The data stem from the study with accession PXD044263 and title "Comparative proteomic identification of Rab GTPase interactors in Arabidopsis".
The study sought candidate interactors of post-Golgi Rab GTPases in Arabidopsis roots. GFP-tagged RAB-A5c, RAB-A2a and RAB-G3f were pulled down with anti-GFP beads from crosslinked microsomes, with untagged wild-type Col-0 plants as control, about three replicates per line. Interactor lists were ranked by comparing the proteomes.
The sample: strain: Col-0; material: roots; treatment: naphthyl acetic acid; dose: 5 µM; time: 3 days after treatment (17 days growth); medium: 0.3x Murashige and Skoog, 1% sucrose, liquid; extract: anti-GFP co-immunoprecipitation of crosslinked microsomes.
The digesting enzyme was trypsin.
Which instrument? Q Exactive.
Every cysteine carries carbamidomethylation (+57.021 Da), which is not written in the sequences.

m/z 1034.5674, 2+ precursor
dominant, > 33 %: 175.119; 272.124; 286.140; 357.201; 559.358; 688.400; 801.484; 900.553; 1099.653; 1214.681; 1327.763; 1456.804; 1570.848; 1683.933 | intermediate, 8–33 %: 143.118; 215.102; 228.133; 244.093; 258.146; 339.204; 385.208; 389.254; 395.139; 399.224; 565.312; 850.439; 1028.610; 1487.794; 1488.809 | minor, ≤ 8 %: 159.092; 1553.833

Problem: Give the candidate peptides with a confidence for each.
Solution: VDGILNELDAQVLEGILTR
Match probability: 0.99

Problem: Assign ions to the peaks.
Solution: 175.119 -> y(1) | 215.102 -> b(2) | 228.133 -> int(LN) | 244.093 -> int(NE) | 272.124 -> b(3) | 286.140 -> int(DGI) | 385.208 -> b(4) | 389.254 -> y(3) | 399.224 -> int(DGIL) | 559.358 -> y(5) | 688.400 -> y(6) | 801.484 -> y(7) | 900.553 -> y(8) | 1028.610 -> y(9) | 1099.653 -> y(10) | 1214.681 -> y(11) | 1327.763 -> y(12) | 1456.804 -> y(13) | 1553.833 -> y(14)-NH3 | 1570.848 -> y(14) | 1683.933 -> y(15)

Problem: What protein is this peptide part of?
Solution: Copper-transporting ATPase RAN1 (RAN1, Q9S7J8), residues 213 to 231 (other genes whose proteins hold it: 4).